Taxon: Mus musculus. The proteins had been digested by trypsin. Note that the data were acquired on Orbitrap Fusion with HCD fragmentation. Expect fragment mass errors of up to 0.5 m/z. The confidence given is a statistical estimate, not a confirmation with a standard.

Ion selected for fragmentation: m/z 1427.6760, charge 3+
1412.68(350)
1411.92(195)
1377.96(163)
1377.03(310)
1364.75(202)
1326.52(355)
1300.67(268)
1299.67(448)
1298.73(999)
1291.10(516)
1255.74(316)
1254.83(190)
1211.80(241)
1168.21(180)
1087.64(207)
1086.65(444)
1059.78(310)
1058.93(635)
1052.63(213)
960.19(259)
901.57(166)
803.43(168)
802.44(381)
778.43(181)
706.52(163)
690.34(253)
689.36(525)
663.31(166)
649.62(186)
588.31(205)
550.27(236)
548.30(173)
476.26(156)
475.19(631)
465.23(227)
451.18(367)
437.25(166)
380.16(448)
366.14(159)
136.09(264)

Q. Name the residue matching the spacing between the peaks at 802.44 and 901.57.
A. The distance between the peaks is 99.13, which fits the residue mass of valine (V), 99.07.

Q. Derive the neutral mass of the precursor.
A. 4280.006 Da; that is (m/z − 1.00728) times 3.

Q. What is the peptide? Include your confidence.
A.
#1 LCYVALDFEQEM(+15.99)ATAASSSSLEKSYELPDGQVITIGNER, firm, 98%

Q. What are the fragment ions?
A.
475.19	y4
588.31	y5
689.36	y6
802.44	y7
901.57	y8
1086.65	y10
1298.73	y12
706.52	y13++
960.19	y17++
1168.21	y21++
1211.80	y22++
1291.10	y24++
1326.52	y25++
1377.03	y26++
1412.68	y27++
380.16	b3
550.27	b5
663.31	b6
778.43	b7
451.18	y8++ or a4
136.09	Imm-Y
476.26	y4 M+1
690.34	y6 M+1
803.43	y7 M+1
1087.64	y10 M+1
1299.67	y12 M+1

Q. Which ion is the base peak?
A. The ion observed at m/z 1298.73 is y12. It represents the last 12 residues (PDGQVITIGNER), charge 1+.